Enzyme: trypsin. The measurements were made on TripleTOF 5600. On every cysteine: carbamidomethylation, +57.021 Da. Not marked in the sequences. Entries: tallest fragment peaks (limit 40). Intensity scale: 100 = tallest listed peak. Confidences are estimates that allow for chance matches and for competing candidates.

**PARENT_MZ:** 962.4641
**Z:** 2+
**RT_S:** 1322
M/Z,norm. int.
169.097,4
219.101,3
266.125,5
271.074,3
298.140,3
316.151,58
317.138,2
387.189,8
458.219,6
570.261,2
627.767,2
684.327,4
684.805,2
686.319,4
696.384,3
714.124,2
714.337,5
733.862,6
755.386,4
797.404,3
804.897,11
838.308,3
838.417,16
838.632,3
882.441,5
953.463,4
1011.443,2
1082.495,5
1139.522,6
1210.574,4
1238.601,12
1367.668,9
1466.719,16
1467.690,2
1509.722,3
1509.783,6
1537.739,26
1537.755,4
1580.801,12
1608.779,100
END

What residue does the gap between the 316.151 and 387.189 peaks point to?
Between the peaks lies a gap of 71.038, matching alanine (A), for which the residue mass is 71.037.

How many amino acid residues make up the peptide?
19 residues.

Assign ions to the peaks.
y2 at 219.101; y3 at 316.151; y4 at 387.189; y5 at 458.219; b8 at 882.441; b10 at 1082.495; b11 at 1139.522; b11++ at 570.261; b12 at 1238.601; b13 at 1367.668; b13++ at 684.327; b14 at 1466.719; b14++ at 733.862; b15 at 1537.755; b16 at 1608.779; b16++ at 804.897; y3-H2O at 298.140; y13-H2O at 1210.574; a16 at 1580.801; parent-H2O++ at 953.463; PA internal at 169.097

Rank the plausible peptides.
LERPAEADEAGVEVAAPAE, 98%

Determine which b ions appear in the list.
b8, b10, b11, b12, b13, b14, b15 and b16.

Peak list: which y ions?
y2, y3, y4 and y5.